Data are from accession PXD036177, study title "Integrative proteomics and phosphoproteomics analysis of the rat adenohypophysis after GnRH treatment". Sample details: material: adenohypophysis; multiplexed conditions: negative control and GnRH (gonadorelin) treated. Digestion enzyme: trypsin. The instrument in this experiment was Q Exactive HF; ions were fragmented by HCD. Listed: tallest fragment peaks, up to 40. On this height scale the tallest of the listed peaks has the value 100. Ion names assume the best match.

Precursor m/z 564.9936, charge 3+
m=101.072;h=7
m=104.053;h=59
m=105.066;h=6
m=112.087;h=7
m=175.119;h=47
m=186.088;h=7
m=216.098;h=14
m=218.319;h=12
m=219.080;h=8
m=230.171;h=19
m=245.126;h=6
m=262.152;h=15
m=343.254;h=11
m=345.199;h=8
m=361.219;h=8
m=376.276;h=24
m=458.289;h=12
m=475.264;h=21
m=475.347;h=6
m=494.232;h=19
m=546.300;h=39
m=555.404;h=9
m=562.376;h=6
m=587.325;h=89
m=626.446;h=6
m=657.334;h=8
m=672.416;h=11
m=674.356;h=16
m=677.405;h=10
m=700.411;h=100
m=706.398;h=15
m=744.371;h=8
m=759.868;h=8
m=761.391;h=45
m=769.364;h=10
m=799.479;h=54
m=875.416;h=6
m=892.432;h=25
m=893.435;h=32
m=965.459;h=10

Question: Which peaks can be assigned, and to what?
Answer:
104.05 → Imm-M
376.28 → y1+
230.17 → intact tag
343.25 → b1+
677.41 → y4+
555.40 → b3+
562.38 → y3+
475.35 → y2+
626.45 → b4+

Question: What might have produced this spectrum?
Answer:
- [TMT6plex]-ILVAGDSMDSVK[TMT6plex] [very high]

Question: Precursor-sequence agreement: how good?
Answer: Calculated m/z 564.9917 implies an error of +3.3 ppm.

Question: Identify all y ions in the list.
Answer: y1, y2, y3 and y4.